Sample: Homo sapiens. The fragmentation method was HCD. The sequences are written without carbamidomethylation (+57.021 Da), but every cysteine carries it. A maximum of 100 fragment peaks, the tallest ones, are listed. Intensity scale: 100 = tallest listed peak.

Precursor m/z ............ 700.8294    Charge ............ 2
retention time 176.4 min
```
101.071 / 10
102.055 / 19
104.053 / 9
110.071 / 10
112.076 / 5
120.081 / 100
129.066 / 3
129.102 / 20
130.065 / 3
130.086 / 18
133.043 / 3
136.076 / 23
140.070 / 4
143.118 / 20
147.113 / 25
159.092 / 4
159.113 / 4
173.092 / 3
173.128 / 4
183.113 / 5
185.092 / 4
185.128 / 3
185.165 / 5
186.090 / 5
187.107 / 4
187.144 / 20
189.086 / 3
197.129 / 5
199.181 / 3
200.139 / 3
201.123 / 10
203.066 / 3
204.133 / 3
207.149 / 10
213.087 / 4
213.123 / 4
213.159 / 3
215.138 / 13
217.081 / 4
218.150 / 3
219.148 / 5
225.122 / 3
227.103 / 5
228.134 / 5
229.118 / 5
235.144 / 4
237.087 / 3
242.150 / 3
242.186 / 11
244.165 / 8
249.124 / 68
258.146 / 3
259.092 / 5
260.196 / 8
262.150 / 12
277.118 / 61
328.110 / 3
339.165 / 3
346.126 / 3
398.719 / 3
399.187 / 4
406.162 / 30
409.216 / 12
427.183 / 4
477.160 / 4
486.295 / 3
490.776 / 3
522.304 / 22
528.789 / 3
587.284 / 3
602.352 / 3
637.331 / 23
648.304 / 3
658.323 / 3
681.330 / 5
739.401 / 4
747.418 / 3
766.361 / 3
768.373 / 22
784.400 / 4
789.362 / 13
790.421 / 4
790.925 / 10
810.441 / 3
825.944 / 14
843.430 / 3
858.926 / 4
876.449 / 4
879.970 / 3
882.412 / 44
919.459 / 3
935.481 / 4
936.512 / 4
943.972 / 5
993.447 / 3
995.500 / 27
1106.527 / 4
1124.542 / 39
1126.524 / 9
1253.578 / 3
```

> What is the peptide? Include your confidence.
FEELNMDLFRS
Certainty: very strong, 99%

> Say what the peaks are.
262.15 is y2, 409.22 is y3, 522.30 is y4, 637.33 is y5, 768.37 is y6, 882.41 is y7, 995.50 is y8, 1124.54 is y9, 1253.58 is y10, 277.12 is b2, 406.16 is b3, 648.30 is b10^2, 1106.53 is y9-H2O, 249.12 is a2, 200.14 is int. LN-CO, 201.12 is int. DL-CO, 228.13 is int. LN, 229.12 is int. DL, 259.09 is int. EE, 102.06 is E immonium, 104.05 is M immonium, 120.08 is F immonium

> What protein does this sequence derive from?
Endoplasmic reticulum chaperone BiP (HSPA5, P11021), residues 327 to 337.